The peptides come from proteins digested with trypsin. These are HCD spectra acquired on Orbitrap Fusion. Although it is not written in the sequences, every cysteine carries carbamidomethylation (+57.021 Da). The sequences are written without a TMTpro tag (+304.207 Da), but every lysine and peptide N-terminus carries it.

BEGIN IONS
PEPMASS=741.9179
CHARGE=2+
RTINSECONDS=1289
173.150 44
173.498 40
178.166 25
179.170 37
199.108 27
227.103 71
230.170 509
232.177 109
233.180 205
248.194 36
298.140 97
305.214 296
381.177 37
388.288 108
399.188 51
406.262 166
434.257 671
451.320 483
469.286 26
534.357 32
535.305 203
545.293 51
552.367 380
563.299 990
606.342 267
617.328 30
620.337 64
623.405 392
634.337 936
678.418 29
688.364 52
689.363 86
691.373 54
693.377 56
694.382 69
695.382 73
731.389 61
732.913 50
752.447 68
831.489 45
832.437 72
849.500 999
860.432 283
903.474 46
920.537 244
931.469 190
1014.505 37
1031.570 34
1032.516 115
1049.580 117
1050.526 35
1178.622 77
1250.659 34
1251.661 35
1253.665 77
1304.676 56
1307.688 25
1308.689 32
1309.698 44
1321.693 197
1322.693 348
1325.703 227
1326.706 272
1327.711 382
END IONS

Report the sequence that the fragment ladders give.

Taking the precursor at m/z 741.9179 with its charge of 2+, we get a neutral mass of 1481.821 Da.

Start at 19.018 (water plus a proton) and follow the y series from the C-terminus:
y1 451.320: +432.302 = K(+304.21)
y2 552.367: +101.047 = T
y3 623.405: +71.038 = A
y4 752.447: +129.042 = E
y5 849.500: +97.053 = P
y6 920.537: +71.037 = A
y7 1049.580: +129.043 = E
From the final y ion to the whole peptide (MH+): 433.25 = E with the terminal +304.21

b series, N-terminal end first, starting from the mass of a proton (1.007):
b1 434.257: +433.250 = E with the terminal +304.21
b2 563.299: +129.042 = E
b3 634.337: +71.038 = A
b4 731.389: +97.052 = P
b5 860.432: +129.043 = E
b6 931.469: +71.037 = A
b7 1032.516: +101.047 = T
Beyond the last b ion, up to the whole peptide (MH+, less water): 432.30 = K(+304.21)

The matched sequence, EEAPEATK, has a theoretical mass of 1481.822 Da.

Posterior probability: 99%
Peak labels: 451.320 -> y1 | 552.367 -> y2 | 623.405 -> y3 | 752.447 -> y4 | 849.500 -> y5 | 920.537 -> y6 | 1049.580 -> y7 | 434.257 -> b1 | 563.299 -> b2 | 634.337 -> b3 | 731.389 -> b4 | 860.432 -> b5 | 931.469 -> b6 | 1032.516 -> b7 | 534.357 -> y2-H2O | 831.489 -> y5-H2O | 1031.570 -> y7-H2O | 545.293 -> b2-H2O | 1014.505 -> b7-H2O | 406.262 -> a1 | 535.305 -> a2 | 606.342 -> a3 | 832.437 -> a5 | 903.474 -> a6 | 732.913 -> p-H2O^2 | 199.108 -> PE-CO internal | 227.103 -> PE internal | 298.140 -> EAP internal | 399.188 -> PEAT internal | 305.214 -> whole tag